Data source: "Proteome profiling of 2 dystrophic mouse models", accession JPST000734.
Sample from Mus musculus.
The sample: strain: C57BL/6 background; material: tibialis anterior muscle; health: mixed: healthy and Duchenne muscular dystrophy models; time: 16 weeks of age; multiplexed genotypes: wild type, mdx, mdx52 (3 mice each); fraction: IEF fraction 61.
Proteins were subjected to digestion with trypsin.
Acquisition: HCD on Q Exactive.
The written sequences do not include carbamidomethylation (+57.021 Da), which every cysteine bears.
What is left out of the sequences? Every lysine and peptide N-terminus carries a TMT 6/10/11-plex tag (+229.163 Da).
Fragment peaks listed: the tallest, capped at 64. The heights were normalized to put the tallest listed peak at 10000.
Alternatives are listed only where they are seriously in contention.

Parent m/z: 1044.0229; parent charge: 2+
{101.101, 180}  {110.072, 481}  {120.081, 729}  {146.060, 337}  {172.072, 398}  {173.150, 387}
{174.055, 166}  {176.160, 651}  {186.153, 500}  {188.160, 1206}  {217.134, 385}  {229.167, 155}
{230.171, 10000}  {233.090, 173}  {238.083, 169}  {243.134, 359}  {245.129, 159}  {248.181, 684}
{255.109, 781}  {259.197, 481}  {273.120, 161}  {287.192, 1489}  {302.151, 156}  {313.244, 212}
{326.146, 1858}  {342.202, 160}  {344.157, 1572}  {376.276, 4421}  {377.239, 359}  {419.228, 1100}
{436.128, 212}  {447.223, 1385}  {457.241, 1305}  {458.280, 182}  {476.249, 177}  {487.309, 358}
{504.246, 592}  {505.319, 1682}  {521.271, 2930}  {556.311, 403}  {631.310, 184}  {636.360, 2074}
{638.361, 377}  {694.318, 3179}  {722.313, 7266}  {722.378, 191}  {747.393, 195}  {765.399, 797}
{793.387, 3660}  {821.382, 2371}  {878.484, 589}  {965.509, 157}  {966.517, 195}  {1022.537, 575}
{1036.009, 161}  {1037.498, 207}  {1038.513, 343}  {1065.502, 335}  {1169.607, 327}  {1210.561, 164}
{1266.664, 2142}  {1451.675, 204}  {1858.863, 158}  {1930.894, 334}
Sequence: GCGW[+31.9898]VPFGSLEMEK
ID confidence: probable, 90%
PTMs: dioxidation on W4
Precursor mass error: +2.1 ppm
Matched intensity: 73%
Backbone bonds with an ion: 13 of 13
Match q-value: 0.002
From protein: Nebulin (Neb, A0A571BF58)
Species: Mus musculus
Neutral mass: 2086.031 Da
Fragment annotation:
{101.101, 180}(unknown)  {110.072, 481}(unknown)  {120.081, 729}(Imm-F)  {146.060, 337}(unknown)  {172.072, 398}(unknown)  {173.150, 387}(unknown)
{174.055, 166}(unknown)  {176.160, 651}(unknown)  {186.153, 500}(unknown)  {188.160, 1206}(unknown)  {217.134, 385}(PF-CO internal)  {229.167, 155}(unknown)
{230.171, 10000}(whole tag)  {233.090, 173}(unknown)  {238.083, 169}(unknown)  {243.134, 359}(LE internal)  {245.129, 159}(PF internal)  {248.181, 684}(unknown)
{255.109, 781}(unknown)  {259.197, 481}(a1)  {273.120, 161}(unknown)  {287.192, 1489}(b1)  {302.151, 156}(PFG internal)  {313.244, 212}(unknown)
{326.146, 1858}(unknown)  {342.202, 160}(unknown)  {344.157, 1572}(unknown)  {376.276, 4421}(y1)  {377.239, 359}(unknown)  {419.228, 1100}(a2)
{436.128, 212}(CGW[+31.9898] internal)  {447.223, 1385}(b2)  {457.241, 1305}(unknown)  {458.280, 182}(unknown)  {476.249, 177}(a3)  {487.309, 358}(y2-H2O)
{504.246, 592}(b3)  {505.319, 1682}(y2)  {521.271, 2930}(unknown)  {556.311, 403}(unknown)  {631.310, 184}(PFGSLE internal)  {636.360, 2074}(y3)
{638.361, 377}(unknown)  {694.318, 3179}(a4)  {722.313, 7266}(b4)  {722.378, 191}(unknown)  {747.393, 195}(y4-H2O)  {765.399, 797}(y4)
{793.387, 3660}(a5)  {821.382, 2371}(b5)  {878.484, 589}(y5)  {965.509, 157}(y6)  {966.517, 195}(unknown)  {1022.537, 575}(y7)
{1036.009, 161}(unknown)  {1037.498, 207}(unknown)  {1038.513, 343}(unknown)  {1065.502, 335}(b7)  {1169.607, 327}(y8)  {1210.561, 164}(unknown)
{1266.664, 2142}(y9)  {1451.675, 204}(b11)  {1858.863, 158}(unknown)  {1930.894, 334}(unknown)